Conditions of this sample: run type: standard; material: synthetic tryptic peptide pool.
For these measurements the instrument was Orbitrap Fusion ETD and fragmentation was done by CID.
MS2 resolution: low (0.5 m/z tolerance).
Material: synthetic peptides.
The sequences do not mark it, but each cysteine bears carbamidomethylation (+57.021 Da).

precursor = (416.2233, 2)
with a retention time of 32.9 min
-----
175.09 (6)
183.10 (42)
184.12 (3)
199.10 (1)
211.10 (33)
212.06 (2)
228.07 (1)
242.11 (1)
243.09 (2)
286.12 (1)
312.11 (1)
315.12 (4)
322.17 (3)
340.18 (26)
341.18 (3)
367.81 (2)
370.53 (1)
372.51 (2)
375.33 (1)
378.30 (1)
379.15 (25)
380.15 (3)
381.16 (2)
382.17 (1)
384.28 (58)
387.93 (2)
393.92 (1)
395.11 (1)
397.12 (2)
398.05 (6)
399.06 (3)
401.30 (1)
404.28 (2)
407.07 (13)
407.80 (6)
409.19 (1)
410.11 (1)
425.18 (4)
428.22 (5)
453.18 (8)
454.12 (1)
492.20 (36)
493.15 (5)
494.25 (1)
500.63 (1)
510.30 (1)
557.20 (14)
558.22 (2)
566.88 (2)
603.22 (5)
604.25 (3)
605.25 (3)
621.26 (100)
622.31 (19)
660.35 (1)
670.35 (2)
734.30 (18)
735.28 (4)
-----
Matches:
* PLEIGM(ox)R (prob. 0.99)
Modifications: oxidation on M6; Monoisotopic mass: 830.4320 Da; Precursor error: +0.0 ppm; Matched intensity: 69%; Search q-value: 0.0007; Observed mass: 830.432 Da; Stretches of unproven order: G5-M6
Annotation:
-----
175.09 (6) = y1
183.10 (42) = a2
184.12 (3) = ?
199.10 (1) = ?
211.10 (33) = b2
212.06 (2) = ?
228.07 (1) = ?
242.11 (1) = ?
243.09 (2) = ?
286.12 (1) = ?
312.11 (1) = ?
315.12 (4) = ?
322.17 (3) = ?
340.18 (26) = b3
341.18 (3) = ?
367.81 (2) = y6^2
370.53 (1) = ?
372.51 (2) = ?
375.33 (1) = ?
378.30 (1) = ?
379.15 (25) = y3
380.15 (3) = y3+i
381.16 (2) = ?
382.17 (1) = ?
384.28 (58) = ?
387.93 (2) = ?
393.92 (1) = ?
395.11 (1) = ?
397.12 (2) = ?
398.05 (6) = ?
399.06 (3) = ?
401.30 (1) = ?
404.28 (2) = ?
407.07 (13) = precursor-H2O^2
407.80 (6) = ?
409.19 (1) = ?
410.11 (1) = ?
425.18 (4) = ?
428.22 (5) = ?
453.18 (8) = b4
454.12 (1) = b4+i
492.20 (36) = y4
493.15 (5) = y4+i
494.25 (1) = ?
500.63 (1) = ?
510.30 (1) = ?
557.20 (14) = ?
558.22 (2) = ?
566.88 (2) = ?
603.22 (5) = y5-H2O
604.25 (3) = ?
605.25 (3) = ?
621.26 (100) = y5
622.31 (19) = y5+i
660.35 (1) = ?
670.35 (2) = ?
734.30 (18) = y6
735.28 (4) = y6+i
-----